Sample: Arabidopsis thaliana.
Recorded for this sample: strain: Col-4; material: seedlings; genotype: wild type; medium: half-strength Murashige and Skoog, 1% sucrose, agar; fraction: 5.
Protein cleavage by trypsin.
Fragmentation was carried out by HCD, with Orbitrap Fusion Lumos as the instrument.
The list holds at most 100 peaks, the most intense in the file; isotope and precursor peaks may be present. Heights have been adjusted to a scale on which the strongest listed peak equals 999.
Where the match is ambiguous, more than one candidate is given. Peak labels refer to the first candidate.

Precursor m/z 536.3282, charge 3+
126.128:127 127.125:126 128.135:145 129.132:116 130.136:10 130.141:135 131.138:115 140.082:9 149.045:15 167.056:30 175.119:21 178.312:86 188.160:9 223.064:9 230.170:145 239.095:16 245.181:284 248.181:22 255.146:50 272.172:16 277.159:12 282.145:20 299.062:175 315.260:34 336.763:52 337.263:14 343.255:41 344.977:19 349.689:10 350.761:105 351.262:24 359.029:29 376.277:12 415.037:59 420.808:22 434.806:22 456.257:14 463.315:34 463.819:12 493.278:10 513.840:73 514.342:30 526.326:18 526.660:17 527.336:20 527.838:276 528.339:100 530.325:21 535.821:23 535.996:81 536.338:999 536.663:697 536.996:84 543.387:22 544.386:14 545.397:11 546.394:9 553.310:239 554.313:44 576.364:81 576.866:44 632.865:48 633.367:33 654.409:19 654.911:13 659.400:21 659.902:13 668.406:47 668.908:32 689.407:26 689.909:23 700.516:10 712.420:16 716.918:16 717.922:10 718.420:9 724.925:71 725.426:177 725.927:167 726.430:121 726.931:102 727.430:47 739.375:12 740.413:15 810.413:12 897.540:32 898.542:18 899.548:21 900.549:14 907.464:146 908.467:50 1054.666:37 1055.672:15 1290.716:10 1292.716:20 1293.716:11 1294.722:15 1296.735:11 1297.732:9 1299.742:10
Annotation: y1 (175.12); y2 (272.17); y4 (456.26); y5 (553.31); y5++ (277.16); y7 (739.38); y8 (810.41); y9 (907.46); y10++ (632.87); b1 (343.26); b2 (700.52); b2++ (350.76); b4++ (434.81); b5++ (463.32); b6 (1054.67); b6++ (527.84); b7++ (576.36); b9++ (668.41); y2-NH3 (255.15); b9-H2O++ (659.40); a1 (315.26); precursor-H2O+++ (530.33); int PPS (282.15); tag ion (230.17); reporter (126.13); reporter (127.13); reporter (128.14); reporter (129.13); reporter (130.14); reporter (130.14); reporter (131.14); b2++ isotope (351.26); b5++ isotope (463.82); b6++ isotope (528.34); y5 isotope (554.31); b7++ isotope (576.87); y10++ isotope (633.37); b9-H2O++ isotope (659.90); b9++ isotope (668.91); y9 isotope (908.47); b6 isotope (1055.67)
Best candidate: [TMT6plex]-LK[TMT6plex]PAGEPPSPR (prob. 99%)
PTMs: a TMT 6/10/11-plex tag on the N-terminus and a TMT 6/10/11-plex tag on K2 | Explained intensity: 40% | Cleavages seen: 9 of 10 | Precursor neutral mass: 1605.963 Da | Order taken from the database: P8-S9